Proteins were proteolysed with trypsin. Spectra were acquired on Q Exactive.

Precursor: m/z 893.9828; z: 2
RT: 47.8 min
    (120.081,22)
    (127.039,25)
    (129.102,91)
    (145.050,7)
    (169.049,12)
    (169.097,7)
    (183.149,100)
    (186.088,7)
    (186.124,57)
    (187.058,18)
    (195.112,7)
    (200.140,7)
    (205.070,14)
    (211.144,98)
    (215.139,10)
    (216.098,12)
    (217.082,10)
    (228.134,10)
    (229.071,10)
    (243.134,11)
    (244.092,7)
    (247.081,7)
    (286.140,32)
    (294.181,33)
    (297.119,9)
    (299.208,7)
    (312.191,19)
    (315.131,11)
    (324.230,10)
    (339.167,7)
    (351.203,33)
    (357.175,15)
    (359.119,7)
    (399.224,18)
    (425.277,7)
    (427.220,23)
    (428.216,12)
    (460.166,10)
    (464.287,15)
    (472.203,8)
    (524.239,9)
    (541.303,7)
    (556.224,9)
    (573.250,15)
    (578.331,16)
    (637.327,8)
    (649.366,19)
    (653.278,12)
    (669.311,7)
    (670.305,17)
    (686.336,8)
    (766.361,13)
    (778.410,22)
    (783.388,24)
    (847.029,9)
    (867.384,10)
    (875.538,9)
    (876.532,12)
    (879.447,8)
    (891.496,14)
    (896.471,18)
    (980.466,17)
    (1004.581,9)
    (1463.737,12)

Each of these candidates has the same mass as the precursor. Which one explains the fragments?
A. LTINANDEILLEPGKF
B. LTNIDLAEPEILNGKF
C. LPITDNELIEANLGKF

LPITDNELIEANLGKF (C). Ion types: b and y; matched: 3 for A, 4 for B and 14 for C.

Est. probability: 0.99
What each peak is: Imm-F 120.08; a2 183.15; int(AN) 186.09; int(GK) 186.12; int(NL-CO) 200.14; b2 211.14; int(IT) 215.14; int(NE-CO) 216.10; int(TD) 217.08; int(NL) 228.13; int(EL) 243.13; int(NE) 244.09; y2 294.18; int(EAN-H2O) 297.12; int(LGK) 299.21; int(PIT) 312.19; int(EAN) 315.13; b3 324.23; int(NEL-H2O) 339.17; y3 351.20; int(NEL) 357.18; int(DNE) 359.12; b4 425.28; int(PITD) 427.22; int(IEAN) 428.22; int(TDNE) 460.17; y4 464.29; int(DNEL) 472.20; y5 578.33; y6 649.37; int(PITDNE) 670.31; b7-NH3 766.36; y7 778.41; b7 783.39; b8-NH3 879.45; y8 891.50; b8 896.47; y9 1004.58; y13 1463.74